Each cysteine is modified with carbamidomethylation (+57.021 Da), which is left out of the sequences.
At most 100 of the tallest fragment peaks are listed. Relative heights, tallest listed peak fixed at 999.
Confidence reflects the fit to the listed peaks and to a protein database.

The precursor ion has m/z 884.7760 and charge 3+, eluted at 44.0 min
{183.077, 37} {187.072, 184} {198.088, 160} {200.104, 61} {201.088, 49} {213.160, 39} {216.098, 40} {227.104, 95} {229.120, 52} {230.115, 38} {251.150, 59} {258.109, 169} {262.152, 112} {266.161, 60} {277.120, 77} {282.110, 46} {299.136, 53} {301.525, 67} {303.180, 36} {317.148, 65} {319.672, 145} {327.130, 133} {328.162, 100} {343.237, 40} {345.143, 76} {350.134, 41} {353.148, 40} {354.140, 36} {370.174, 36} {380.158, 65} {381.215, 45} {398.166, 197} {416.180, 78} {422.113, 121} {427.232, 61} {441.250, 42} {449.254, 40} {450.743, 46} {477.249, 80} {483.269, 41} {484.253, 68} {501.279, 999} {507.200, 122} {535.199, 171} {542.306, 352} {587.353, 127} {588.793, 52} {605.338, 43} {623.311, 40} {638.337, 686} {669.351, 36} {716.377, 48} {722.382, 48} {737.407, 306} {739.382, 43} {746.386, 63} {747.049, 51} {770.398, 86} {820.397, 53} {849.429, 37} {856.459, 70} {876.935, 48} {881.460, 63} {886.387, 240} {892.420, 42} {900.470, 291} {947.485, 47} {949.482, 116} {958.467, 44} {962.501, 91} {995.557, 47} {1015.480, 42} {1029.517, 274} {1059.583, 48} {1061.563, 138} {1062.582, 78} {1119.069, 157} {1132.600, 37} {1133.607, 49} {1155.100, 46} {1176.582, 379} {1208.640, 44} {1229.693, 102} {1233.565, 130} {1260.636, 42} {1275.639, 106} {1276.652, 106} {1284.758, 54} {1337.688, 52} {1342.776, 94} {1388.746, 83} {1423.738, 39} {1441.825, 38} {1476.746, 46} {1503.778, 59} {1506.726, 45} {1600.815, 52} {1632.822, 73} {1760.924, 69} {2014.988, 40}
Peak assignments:
| m/z | ion |
|---|---|
| 183.08 | int. EA-H2O |
| 187.07 | int. GE |
| 198.09 | b3-H2O |
| 201.09 | int. EA |
| 213.16 | int. LV |
| 216.10 | b3 |
| 227.10 | int. PE |
| 229.12 | int. DL |
| 230.12 | int. TQ |
| 251.15 | int. LH |
| 258.11 | int. GEA |
| 266.16 | int. HK |
| 277.12 | int. FE |
| 303.18 | y2 |
| 317.15 | a4 |
| 319.67 | y5++ |
| 327.13 | b4-H2O |
| 345.14 | b4 |
| 398.17 | b5-H2O |
| 416.18 | b5 |
| 450.74 | y7++ |
| 477.25 | int. PELH |
| 483.27 | y4-H2O |
| 484.25 | y4-NH3 |
| 501.28 | y4 |
| 588.79 | y9++ |
| 638.34 | y5 |
| 737.41 | y6 |
| 876.94 | b16++ |
| 892.42 | b9 |
| 900.47 | y7 |
| 949.48 | y15++ |
| 958.47 | b17++ |
| 1029.52 | y8 |
| 1061.56 | y17-H2O++ |
| 1119.07 | y18++ |
| 1176.58 | y9 |
| 1275.64 | y10 |
| 1276.65 | y10 isotope |
| 1388.75 | y11 |
| 1476.75 | b14 |
| 1503.78 | y12 |
| 1632.82 | y13 |
| 1760.92 | y14 |
| 2014.99 | b18 |
Possible peptides:
  GTGEAPELHKEDLVFEYVHPTQR, almost certain, 99%
Formula: C118H178N32O38; Mass error: +3.1 ppm; Bond coverage: 16 of 22; Neutral mass: 2651.306 Da

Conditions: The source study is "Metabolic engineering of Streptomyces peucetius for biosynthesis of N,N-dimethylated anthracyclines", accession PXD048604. In terms of species, the sample is from Streptomyces peucetius subsp. caesius. Peptides were produced with trypsin as the protease. Spectra were recorded on Q Exactive HF using HCD fragmentation.